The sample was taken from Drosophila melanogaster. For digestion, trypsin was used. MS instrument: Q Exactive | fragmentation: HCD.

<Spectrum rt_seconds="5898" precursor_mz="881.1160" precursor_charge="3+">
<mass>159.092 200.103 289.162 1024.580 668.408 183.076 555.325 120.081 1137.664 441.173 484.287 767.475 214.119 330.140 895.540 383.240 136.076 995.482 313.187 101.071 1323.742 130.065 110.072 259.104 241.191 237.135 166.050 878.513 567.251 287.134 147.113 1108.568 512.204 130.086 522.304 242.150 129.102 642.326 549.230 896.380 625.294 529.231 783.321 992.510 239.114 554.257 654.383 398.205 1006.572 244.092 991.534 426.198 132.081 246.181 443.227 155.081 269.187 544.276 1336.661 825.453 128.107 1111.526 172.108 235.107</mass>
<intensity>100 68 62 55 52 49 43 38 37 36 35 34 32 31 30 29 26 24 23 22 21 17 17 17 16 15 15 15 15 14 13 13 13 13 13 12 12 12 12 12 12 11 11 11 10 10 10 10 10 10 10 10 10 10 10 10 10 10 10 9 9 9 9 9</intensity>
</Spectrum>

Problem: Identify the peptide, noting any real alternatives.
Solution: AQSGNALQASFDQWLEQVLATHVK - 99%

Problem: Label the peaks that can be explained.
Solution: 101.071 [immonium Q], 110.072 [immonium H], 120.081 [immonium F], 129.102 [y1-H2O], 130.086 [y1-NH3], 147.113 [y1], 159.092 [immonium W], 172.108 [a2], 183.076 [b2-NH3], 200.103 [b2], 235.107 [int SF], 237.135 [int HV], 239.114 [int TH], 242.150 [int LQ], 244.092 [int DQ], 246.181 [y2], 259.104 [int SGN], 287.134 [b3], 313.187 [int ALQ], 330.140 [int SGNA], 383.240 [y3], 441.173 [b5-NH3], 484.287 [y4], 512.204 [b6-NH3], 529.231 [b6], 555.325 [y5], 625.294 [b7-NH3], 642.326 [b7], 668.408 [y6], 767.475 [y7], 878.513 [y8-NH3], 895.540 [y8], 1006.572 [y9-H2O], 1024.580 [y9], 1137.664 [y10], 1323.742 [y11]